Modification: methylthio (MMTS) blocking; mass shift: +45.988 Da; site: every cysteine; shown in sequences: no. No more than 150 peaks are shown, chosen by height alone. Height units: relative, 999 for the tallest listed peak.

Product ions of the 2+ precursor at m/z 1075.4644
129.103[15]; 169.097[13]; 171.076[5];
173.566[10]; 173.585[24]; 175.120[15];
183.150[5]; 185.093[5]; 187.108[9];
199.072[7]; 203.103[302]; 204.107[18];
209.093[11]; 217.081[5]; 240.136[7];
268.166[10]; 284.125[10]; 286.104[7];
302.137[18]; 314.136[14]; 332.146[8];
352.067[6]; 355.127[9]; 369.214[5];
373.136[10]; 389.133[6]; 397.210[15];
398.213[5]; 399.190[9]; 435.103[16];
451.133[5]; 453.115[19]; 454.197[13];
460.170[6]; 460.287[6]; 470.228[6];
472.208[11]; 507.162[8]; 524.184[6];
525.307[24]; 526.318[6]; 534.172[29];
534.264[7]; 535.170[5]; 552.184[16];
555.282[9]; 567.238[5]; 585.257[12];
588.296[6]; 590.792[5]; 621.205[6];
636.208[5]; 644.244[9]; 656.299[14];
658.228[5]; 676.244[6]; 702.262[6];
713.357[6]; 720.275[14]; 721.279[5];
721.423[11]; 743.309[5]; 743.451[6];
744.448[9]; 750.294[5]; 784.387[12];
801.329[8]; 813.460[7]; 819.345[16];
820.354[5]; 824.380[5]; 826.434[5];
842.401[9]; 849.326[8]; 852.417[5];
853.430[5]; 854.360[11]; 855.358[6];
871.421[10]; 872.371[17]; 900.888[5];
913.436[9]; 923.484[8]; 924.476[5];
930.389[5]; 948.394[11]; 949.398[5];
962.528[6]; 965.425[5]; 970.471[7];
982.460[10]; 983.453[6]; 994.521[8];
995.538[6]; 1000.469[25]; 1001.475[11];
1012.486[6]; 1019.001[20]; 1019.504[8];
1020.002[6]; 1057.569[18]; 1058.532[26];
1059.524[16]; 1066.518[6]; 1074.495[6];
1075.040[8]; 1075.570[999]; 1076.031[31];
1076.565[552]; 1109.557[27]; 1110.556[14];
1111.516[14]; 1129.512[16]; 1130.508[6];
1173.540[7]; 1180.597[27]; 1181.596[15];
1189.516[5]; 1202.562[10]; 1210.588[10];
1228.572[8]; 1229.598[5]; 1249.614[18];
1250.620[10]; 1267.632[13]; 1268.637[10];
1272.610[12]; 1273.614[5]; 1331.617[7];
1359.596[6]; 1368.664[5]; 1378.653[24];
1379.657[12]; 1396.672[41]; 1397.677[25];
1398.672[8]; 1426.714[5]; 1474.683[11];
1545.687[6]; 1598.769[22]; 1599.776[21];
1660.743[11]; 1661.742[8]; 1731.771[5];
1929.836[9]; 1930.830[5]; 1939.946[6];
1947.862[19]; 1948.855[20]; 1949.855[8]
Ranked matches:
* VSDCTPAVEKPVSDADASEPS (confidence 0.99)
Chemical formula: C87H140N22O37S2
Theoretical neutral mass: 2148.9191 Da
Mass error: -2.3 ppm
Share of listed intensity explained: 25%
Cleavages seen: 15 of 20
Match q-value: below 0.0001
Protein match: Golgi reassembly-stacking protein 2 (Gorasp2, Q99JX3)
Protein positions: 431-451
Organism: Mus musculus
Precursor neutral mass: 2148.914 Da
Stretches of unproven order: V1-S2, P6-A7, K10-P11, S13-D14, P20-S21
Annotation: 203.103 is y2; 534.172 is b5-H2O; 525.307 is int. PAVEK; 1598.769 is y16; 1599.776 is y16+i; 1948.855 is b19+i; 1947.862 is b19; 453.115 is int. SDCT; 302.137 is b3; 204.107 is y2+i; 819.345 is b8; 552.184 is b5; 397.210 is int. PAVE; 720.275 is b7; 314.136 is y3-H2O; 169.097 is b2-H2O; 585.257 is int. PVSDAD; 1272.610 is b12; 948.394 is b9; 1660.743 is b16; 1474.683 is b14; 472.208 is y5-H2O; 1202.562 is y12; 373.136 is int. DADA; 268.166 is int. PAV; 284.125 is b3-H2O; 1929.836 is b19-H2O; 399.190 is int. PVSD; 187.108 is b2; 1949.855 is b19+2i; 332.146 is y3; 1661.742 is b16+i; 801.329 is b8-H2O; 1331.617 is y13; 1173.540 is b11; 702.262 is b7-H2O; 470.228 is int. PVSDA; 389.133 is int. SDAD; 352.067 is int. SDC; 1545.687 is b15; 721.279 is b7+i; 1273.614 is b12+i; 535.170 is b5-H2O+i; 1930.830 is b19-H2O+i; 965.425 is b19-H2O²⁺; 1731.771 is b17; 369.214 is int. TPAV; 451.133 is b4; 820.354 is b8+i; 930.389 is b9-H2O; 900.888 is b18-H2O²⁺; 949.398 is b9+i; 185.093 is y2-H2O; 398.213 is int. PAVE+i

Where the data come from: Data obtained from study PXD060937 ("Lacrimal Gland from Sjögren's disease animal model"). Sample from Mus musculus. Conditions of this sample: material: lacrimal gland; strain: BALB/c; health: healthy control; time: 38 weeks of age; extract: urea lysate, S-Trap tryptic digest. The protein sample was treated with trypsin for digestion. MS2 spectra: HCD, acquired on Orbitrap Fusion ETD.